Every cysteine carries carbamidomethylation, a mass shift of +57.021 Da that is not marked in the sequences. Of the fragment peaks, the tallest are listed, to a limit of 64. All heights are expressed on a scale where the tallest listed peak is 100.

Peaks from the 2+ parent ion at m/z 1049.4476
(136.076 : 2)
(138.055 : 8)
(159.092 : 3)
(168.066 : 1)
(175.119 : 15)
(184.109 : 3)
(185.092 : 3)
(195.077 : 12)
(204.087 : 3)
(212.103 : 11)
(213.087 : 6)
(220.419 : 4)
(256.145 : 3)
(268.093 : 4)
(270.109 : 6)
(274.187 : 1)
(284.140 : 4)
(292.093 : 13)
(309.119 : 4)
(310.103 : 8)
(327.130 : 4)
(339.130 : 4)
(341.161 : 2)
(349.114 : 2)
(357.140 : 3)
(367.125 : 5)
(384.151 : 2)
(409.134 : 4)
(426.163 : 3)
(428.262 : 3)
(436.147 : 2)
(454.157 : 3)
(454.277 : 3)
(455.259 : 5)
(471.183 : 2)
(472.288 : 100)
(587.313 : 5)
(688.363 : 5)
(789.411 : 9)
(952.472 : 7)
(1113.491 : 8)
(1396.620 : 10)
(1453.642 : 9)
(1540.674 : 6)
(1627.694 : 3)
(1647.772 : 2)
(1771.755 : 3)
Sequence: unidentified
Neutral mass: 2096.881 Da

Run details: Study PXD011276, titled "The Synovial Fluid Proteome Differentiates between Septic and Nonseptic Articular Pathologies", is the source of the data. Sample from Equus caballus. Recorded for this sample: material: synovial fluid; health: osteochondrosis; extract: ProteoMiner low-abundance protein enrichment, on-bead tryptic digest. Protease used: trypsin. The mass spectrometer was Q Exactive.